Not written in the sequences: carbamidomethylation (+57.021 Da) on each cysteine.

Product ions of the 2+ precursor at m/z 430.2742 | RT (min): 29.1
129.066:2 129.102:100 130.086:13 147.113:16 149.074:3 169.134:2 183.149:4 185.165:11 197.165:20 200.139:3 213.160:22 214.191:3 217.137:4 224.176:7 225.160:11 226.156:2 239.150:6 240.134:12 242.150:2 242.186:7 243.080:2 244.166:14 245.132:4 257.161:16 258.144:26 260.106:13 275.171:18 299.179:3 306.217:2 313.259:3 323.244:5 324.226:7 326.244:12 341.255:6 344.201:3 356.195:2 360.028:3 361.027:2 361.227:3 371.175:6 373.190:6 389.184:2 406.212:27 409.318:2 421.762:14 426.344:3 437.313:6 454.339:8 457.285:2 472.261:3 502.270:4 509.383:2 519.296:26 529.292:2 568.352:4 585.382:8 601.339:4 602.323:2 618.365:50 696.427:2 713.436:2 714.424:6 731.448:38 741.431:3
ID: KLVLMQK - near certain, 99%
Modified residues: none
Precursor error: -2.6 ppm
Explained intensity: 83%
Organism: Homo sapiens
Measured neutral mass: 858.534 Da
Order not shown by the fragments: none
Peaks accounted for: 129.10 [y1-H2O], 130.09 [y1-NH3], 147.11 [y1], 185.17 [int LV-CO], 213.16 [int LV], 214.19 [a2], 217.14 [int LM-CO], 224.18 [b2-H2O], 225.16 [b2-NH3], 242.19 [b2], 245.13 [int LM], 257.16 [y2-H2O], 258.14 [y2-NH3], 260.11 [int MQ], 275.17 [y2], 313.26 [a3], 323.24 [b3-H2O], 324.23 [b3-NH3], 326.24 [int LVL], 341.26 [b3], 344.20 [int VLM], 373.19 [int LMQ], 389.18 [y3-NH3], 406.21 [y3], 421.76 [p-NH3++], 426.34 [a4], 437.31 [b4-NH3], 454.34 [b4], 457.29 [int LVLM], 472.26 [int VLMQ], 502.27 [y4-NH3], 519.30 [y4], 568.35 [b5-NH3], 585.38 [b5], 601.34 [y5-NH3], 618.37 [y5], 713.44 [b6], 714.42 [y6-NH3], 731.45 [y6]

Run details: The sample analysed here came from Homo sapiens. The proteins were cleaved with trypsin. Fragmentation type: HCD.